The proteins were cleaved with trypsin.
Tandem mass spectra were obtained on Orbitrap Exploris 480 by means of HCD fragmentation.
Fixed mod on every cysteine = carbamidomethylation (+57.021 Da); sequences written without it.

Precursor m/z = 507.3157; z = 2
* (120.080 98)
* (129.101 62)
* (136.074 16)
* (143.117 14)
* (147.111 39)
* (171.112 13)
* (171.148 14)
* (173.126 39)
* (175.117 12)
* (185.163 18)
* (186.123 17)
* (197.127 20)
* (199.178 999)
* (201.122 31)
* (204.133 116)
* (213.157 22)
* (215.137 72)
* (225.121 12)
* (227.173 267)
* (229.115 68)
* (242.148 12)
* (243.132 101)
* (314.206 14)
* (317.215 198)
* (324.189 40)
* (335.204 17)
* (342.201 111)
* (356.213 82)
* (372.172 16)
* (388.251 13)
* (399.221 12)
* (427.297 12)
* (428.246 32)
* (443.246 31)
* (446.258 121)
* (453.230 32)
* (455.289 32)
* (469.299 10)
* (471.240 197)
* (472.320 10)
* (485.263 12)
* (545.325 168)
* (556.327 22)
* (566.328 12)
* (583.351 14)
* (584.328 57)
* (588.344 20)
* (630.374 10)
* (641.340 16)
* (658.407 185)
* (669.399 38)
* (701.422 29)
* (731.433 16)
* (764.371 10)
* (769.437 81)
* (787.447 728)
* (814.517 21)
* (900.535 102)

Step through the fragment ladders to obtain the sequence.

Precursor (2+) at m/z 507.3157: neutral mass 1012.617 Da.

Series: y; read from: C-terminus; start: water plus a proton (19.018):
y1 147.111: +128.093 = K
y2 204.133: +57.022 = G
y3 317.215: +113.082 = L/I
y4 446.258: +129.043 = E
y5 545.325: +99.067 = V
y6 658.407: +113.082 = L/I
y7 787.447: +129.040 = E
y8 900.535: +113.088 = L/I
Delta (MH+ - last y): 113.09 = L/I

b ladder, read from the N-terminal end, beginning with a proton (1.007):
b2 227.173: +226.166 = possibly L/I + L/I
b3 356.213: +129.040 = E
b4 469.299: +113.086 = L/I

The peptide that matches is LIEIVEIGK, with a calculated mass of 1012.617 Da. The mass differences alone cannot distinguish L from I.

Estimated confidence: confident
Explained peaks: 129.101 y1-H2O, 143.117 int. IG-CO, 147.111 y1, 171.112 int. IG, 185.163 int. IV-CO, 186.123 y2-H2O, 199.178 a2, 201.122 int. VE-CO, 204.133 y2, 213.157 int. IV, 215.137 int. IE-CO, 225.121 int. IE-H2O, 227.173 b2, 229.115 int. VE, 243.132 int. IE, 317.215 y3, 324.189 int. EIV-H2O, 342.201 int. EIV, 356.213 b3, 399.221 int. VEIG, 428.246 y4-H2O, 446.258 y4, 469.299 b4, 471.240 int. EIVE, 545.325 y5, 658.407 y6, 769.437 y7-H2O, 787.447 y7, 900.535 y8